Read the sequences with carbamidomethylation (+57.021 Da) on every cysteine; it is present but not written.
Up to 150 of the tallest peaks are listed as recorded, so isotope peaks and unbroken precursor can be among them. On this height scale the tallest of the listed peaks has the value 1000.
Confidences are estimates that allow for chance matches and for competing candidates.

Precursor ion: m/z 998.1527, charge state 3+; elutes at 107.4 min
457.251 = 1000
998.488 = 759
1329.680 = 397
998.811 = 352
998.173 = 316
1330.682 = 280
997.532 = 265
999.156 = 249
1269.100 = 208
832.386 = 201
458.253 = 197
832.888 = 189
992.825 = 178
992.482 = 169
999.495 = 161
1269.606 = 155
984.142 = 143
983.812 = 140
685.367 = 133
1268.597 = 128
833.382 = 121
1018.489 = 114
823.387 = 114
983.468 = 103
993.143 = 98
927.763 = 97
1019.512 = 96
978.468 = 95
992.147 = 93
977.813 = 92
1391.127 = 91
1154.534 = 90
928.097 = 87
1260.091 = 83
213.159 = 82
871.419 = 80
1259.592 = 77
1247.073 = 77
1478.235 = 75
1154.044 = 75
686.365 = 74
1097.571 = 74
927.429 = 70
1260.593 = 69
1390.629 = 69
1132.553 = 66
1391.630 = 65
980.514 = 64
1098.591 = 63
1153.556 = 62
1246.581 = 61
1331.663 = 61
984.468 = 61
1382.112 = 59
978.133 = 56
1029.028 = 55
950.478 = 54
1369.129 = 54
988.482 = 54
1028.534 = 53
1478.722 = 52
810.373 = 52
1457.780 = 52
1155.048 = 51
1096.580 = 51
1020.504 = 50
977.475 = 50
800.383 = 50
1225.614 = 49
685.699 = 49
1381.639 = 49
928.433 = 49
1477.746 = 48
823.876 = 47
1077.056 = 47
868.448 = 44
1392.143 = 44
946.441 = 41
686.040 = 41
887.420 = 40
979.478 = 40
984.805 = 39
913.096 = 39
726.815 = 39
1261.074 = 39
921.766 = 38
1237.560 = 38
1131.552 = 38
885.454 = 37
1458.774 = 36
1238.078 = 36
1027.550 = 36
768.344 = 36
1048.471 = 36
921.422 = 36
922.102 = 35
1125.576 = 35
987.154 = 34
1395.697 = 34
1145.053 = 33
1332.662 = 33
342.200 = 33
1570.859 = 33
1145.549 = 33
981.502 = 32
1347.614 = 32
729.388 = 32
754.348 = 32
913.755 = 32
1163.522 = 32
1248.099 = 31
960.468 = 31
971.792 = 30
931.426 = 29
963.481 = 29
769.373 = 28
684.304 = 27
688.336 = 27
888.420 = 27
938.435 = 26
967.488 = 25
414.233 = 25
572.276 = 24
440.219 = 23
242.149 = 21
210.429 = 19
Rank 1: LVSGGTGDDSKGYFIKPTIFADLDPNAR with a potassium ion in place of a proton (+37.956 Da); the site is not settled (90%)
Protein: 1-pyrroline-5-carboxylate dehydrogenase (rocA, A0ABM5M4L2)
Protein positions: 384-411
Species: Bacillus atrophaeus
Measured neutral mass: 2991.436 Da
Peak annotations: 457.25 (y4), 1329.68 (y12), 1330.68 (y12 isotope), 1269.10 (b24++ isotope), 832.39 (b16++), 458.25 (y4 isotope), 832.89 (b16++ isotope), 992.83 (precursor-H2O+++ 2nd isotope), 992.48 (precursor-H2O+++ isotope), 1269.61 (b24++ 2nd isotope), 685.37 (y6), 1268.60 (b24++), 1018.49 (y9), 823.39 (b16-H2O++), 927.76 (y26+++ isotope), 992.15 (precursor-H2O+++), 1391.13 (y26++ isotope), 928.10 (y26+++ 2nd isotope), 1260.09 (b24-H2O++ isotope), 213.16 (b2), 871.42 (y8), 1259.59 (b24-H2O++), 686.37 (y6 isotope), 927.43 (y26+++), 1260.59 (b24-H2O++ 2nd isotope), 1390.63 (y26++), 1391.63 (y26++ 2nd isotope), 1153.56 (y20++), 1382.11 (y26-NH3++), 1457.78 (y13), 800.38 (y7), 1381.64 (y26-H2O++), 928.43 (y26+++ 3rd isotope), 823.88 (b16-NH3++), 1077.06 (y19++), 1392.14 (y26++ 3rd isotope), 1131.55 (y10), 1458.77 (y13 isotope), 768.34 (b15++), 1145.05 (y20-NH3++), 1570.86 (y14), 1145.55 (y20-NH3++ isotope), 729.39 (y13++), 931.43 (b18++), 414.23 (b5), 572.28 (y5), 440.22 (y4-NH3)

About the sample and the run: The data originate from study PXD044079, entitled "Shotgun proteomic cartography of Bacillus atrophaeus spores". The sample was taken from Bacillus atrophaeus ATCC 9372. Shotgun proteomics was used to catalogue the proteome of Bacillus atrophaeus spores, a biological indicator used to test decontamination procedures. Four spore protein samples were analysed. Protein cleavage by trypsin. Data were collected on Q Exactive HF.